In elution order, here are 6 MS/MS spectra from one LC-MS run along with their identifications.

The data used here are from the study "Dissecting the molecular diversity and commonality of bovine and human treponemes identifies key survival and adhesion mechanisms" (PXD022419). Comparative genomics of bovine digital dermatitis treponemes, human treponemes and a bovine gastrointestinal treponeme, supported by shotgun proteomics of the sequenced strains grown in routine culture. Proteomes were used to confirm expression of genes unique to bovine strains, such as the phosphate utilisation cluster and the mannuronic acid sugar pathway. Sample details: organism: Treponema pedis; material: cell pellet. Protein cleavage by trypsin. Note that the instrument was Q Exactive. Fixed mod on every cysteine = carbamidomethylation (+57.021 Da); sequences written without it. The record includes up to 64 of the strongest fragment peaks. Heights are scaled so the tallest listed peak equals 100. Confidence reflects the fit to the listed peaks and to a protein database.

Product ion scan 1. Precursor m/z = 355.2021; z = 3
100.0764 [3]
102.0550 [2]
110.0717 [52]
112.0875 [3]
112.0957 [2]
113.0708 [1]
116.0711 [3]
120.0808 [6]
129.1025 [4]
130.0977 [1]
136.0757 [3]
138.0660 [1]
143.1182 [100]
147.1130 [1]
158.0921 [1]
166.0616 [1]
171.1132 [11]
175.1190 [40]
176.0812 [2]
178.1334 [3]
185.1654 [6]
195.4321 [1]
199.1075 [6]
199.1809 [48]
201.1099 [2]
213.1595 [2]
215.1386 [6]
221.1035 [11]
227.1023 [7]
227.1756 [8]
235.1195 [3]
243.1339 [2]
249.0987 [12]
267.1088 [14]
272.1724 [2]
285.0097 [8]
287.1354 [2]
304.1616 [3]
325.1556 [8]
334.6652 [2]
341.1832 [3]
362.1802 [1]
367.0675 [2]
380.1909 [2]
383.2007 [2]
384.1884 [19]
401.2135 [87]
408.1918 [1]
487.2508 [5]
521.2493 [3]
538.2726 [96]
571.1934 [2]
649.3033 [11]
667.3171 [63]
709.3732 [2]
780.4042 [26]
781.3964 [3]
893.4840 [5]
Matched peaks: y1 +R 175.1190 | y2 +E 304.1616 | y3 +P 401.2135 | y3++ 201.1099 | y4 +H 538.2726 | y5 +E 667.3171 | y6 +I 780.4042 | y7 +L 893.4840 | b2 +AV 171.1132 | y1-NH3 158.0921 | y2-NH3 287.1354 | y3-H2O 383.2007 | y3-NH3 384.1884 | y4-NH3 521.2493 | y5-H2O 649.3033 | y5-H2O++ 325.1556 | a2 143.1182 | internal VL-CO 185.1654 | internal PE-CO 199.1075 | internal LI-CO 199.1809 | internal VL 213.1595 | internal IE-CO 215.1386 | internal PE 227.1023 | internal LI 227.1756 | internal HP 235.1195 | internal IE 243.1339 | internal EH-H2O 249.0987 | internal EH 267.1088 | internal IEH-H2O 362.1802 | internal IEH 380.1909 | E immonium 102.0550 | H immonium 110.0717 | R-NH3 immonium 112.0875
Sequence: AVLIEHPER - very strong
Mods: none
Cleavages seen: 7 of 8

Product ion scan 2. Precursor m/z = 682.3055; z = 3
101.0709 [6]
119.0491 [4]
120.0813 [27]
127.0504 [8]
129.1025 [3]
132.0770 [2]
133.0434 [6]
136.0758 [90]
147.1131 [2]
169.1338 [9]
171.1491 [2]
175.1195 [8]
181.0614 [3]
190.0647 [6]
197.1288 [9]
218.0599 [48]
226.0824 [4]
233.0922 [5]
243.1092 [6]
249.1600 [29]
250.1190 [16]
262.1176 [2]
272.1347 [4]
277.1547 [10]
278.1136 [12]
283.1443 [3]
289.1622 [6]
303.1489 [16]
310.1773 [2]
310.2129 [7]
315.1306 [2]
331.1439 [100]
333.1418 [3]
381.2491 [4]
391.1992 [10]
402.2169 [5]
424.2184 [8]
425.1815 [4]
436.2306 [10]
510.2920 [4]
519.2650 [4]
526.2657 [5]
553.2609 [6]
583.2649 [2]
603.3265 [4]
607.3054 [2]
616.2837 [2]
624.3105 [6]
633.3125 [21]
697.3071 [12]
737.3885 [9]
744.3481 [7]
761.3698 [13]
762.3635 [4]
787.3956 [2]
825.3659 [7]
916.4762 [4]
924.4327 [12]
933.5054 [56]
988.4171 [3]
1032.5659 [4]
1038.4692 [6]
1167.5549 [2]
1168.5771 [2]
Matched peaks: y1 +R 175.1195 | y2 +N 289.1622 | y3 +F 436.2306 | y4 +M[+15.9949] 583.2649 | y5 +N 697.3071 | y6 +Q 825.3659 | b2 +LY 277.1547 | b3 +N 391.1992 | y2-NH3 272.1347 | y4-CH4SO 519.2650 | y5-CH4SO 633.3125 | y6-CH4SO 761.3698 | y7-CH4SO 924.4327 | y8-CH4SO 1038.4692 | a2 249.1600 | internal NYF 425.1815 | Q immonium 101.0709 | F immonium 120.0813 | Y immonium 136.0758
Sequence: LYNYFNQNYQNM[+15.9949]FNR - very strong
Mods: oxidation on M12
Cleavages seen: 8 of 14

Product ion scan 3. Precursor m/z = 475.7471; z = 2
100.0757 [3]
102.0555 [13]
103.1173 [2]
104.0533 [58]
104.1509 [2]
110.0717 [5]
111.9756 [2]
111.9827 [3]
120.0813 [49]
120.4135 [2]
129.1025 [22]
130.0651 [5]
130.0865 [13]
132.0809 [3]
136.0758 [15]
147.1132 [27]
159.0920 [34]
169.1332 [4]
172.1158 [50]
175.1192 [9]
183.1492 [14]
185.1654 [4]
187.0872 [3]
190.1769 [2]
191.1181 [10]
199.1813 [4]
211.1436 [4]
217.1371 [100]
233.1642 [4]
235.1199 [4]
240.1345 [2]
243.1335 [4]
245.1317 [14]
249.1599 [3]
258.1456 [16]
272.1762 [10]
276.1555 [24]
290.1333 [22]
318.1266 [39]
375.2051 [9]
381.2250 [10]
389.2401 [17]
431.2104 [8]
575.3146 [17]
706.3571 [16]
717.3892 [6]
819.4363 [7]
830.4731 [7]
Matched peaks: y1 +K 147.1132 | y2 +E 276.1555 | y3 +I 389.2401 | y4 +W 575.3146 | y5 +M 706.3571 | y6 +L 819.4363 | b2 +ML 245.1317 | y1-H2O 129.1025 | y1-NH3 130.0865 | y2-H2O 258.1456 | a2 217.1371 | internal IE 243.1335 | internal MW-CO 290.1333 | internal MW 318.1266 | internal LMW 431.2104 | E immonium 102.0555 | M immonium 104.0533 | W immonium 159.0920
Sequence: MLMWIEK - very strong
Mods: none
Cleavages seen: 6 of 6

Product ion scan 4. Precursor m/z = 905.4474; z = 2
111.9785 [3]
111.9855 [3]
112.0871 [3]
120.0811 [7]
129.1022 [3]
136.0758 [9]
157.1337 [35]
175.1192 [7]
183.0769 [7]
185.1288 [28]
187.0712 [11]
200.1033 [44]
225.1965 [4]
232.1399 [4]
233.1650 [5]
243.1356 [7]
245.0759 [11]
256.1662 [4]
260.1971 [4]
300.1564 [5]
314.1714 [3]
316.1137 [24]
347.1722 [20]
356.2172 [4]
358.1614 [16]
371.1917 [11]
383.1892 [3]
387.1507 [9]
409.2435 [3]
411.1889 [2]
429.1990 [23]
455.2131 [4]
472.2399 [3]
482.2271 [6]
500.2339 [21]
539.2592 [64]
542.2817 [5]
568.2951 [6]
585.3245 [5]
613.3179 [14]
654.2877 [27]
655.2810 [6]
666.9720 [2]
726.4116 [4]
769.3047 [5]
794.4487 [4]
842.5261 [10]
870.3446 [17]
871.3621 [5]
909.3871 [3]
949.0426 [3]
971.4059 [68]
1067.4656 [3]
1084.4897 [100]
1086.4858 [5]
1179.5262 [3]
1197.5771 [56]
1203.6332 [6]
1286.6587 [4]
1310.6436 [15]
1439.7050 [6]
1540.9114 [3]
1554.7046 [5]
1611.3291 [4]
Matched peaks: y1 +R 175.1192 | y2 +G 232.1399 | y4 +SY 482.2271 | y5 +G 539.2592 | y6 +D 654.2877 | y7 +D 769.3047 | y8 +T 870.3446 | y9 +T 971.4059 | y10 +I 1084.4897 | y11 +I 1197.5771 | y12 +L 1310.6436 | y13 +E 1439.7050 | y14 +D 1554.7046 | b2 +AI 185.1288 | b3 +A 256.1662 | b4 +D 371.1917 | b5 +E 500.2339 | b6 +L 613.3179 | b7 +I 726.4116 | y10-NH3 1067.4656 | a2 157.1337 | a5 472.2399 | a6 585.3245 | internal AD 187.0712 | internal EL 243.1356 | internal DE 245.0759 | internal IAD 300.1564 | internal ADE 316.1137 | internal ELI 356.2172 | internal DEL 358.1614 | internal IADE 429.1990 | R-NH3 immonium 112.0871 | Y immonium 136.0758
Sequence: AIADELIITTDDGSYGR - very strong
Mods: none
Cleavages seen: 14 of 16

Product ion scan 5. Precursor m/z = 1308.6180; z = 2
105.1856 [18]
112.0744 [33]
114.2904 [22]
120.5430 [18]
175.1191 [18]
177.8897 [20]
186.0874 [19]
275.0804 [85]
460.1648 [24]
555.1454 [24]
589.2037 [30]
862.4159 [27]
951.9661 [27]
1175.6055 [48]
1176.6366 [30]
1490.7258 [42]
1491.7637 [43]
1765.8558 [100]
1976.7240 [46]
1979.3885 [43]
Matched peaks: y1 +R 175.1191 | y7 862.4159 | y10 +SLL 1175.6055 | b2 +NC 275.0804 | b4 +NA 460.1648 | b5 +E 589.2037
Sequence: NCNAEYVFQSLDSLLTEEQLSR - strong
Mods: only the fixed ones
Cleavages seen: 6 of 21

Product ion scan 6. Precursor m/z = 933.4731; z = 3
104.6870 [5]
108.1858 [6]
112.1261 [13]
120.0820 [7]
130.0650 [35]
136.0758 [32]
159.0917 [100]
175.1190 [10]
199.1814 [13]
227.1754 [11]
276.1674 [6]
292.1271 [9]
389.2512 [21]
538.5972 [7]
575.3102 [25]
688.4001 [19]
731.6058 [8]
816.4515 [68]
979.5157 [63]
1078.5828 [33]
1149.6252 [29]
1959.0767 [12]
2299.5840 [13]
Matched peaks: y1 +R 175.1190 | y2 +T 276.1674 | y3 +L 389.2512 | y5 +AD 575.3102 | y6 +L 688.4001 | y8 +GA 816.4515 | y9 +Y 979.5157 | y10 +V 1078.5828 | y11 +A 1149.6252 | b2 +LI 227.1754 | a2 199.1814 | internal YQ 292.1271 | Y immonium 136.0758 | W immonium 159.0917
Sequence: LISYQSLDVDGGGSAWAVYGALADLTR - strong
Mods: none
Cleavages seen: 10 of 26